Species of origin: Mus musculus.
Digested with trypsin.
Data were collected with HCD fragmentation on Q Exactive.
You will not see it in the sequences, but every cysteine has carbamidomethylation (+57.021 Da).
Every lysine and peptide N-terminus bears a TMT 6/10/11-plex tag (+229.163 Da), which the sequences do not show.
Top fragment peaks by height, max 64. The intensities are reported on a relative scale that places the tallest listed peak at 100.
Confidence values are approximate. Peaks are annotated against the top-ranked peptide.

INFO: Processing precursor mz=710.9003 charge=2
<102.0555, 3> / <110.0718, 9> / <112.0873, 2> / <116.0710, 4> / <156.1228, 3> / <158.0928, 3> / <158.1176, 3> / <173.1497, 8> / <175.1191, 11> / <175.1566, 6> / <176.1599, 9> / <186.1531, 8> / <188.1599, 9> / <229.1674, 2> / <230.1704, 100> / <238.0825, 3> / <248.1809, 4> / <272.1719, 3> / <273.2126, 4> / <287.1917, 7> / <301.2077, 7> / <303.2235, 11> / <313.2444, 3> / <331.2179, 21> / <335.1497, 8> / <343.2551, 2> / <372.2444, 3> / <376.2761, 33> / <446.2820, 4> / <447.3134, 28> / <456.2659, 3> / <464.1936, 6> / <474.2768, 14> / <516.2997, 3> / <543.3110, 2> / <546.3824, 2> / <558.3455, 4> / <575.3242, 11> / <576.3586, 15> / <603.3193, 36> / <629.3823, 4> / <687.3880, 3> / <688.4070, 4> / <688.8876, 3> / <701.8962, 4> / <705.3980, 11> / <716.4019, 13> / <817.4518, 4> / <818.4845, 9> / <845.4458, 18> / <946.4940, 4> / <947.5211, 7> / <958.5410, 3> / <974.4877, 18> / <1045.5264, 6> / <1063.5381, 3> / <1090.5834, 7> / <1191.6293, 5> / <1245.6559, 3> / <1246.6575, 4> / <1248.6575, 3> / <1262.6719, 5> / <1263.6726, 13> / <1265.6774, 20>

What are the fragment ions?
y1 at 376.2761, y2 at 447.3134, y3 at 576.3586, y4 at 705.3980, y5 at 818.4845, y6 at 947.5211, y7 at 1090.5834, b1 at 331.2179, b2 at 474.2768, b3 at 603.3193, b4 at 716.4019, b5 at 845.4458, b6 at 974.4877, b7 at 1045.5264, y3-H2O at 558.3455, y4-H2O at 687.3880, b2-H2O at 456.2659, a1 at 303.2235, a2 at 446.2820, a3 at 575.3242, a4 at 688.4070, a5 at 817.4518, a6 at 946.4940, parent-H2O++ at 701.8962, imm(E) at 102.0555, cleaved tag at 230.1704

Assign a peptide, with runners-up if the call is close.
TE(+14.02)ELEEAK (90%)

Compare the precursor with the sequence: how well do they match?
The deviation from the calculated m/z of 710.9004 is -0.2 ppm.

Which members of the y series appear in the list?
y1, y2, y3, y4, y5, y6 and y7.

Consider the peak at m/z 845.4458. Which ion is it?
mz=845.4458; ion=b5; description=the first 5 residues (TEELE), charge 1+

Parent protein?
Myosin-2 (Myh2, G3UW82), residues 1390 to 1397; the same sequence is also encoded elsewhere (other genes: 8).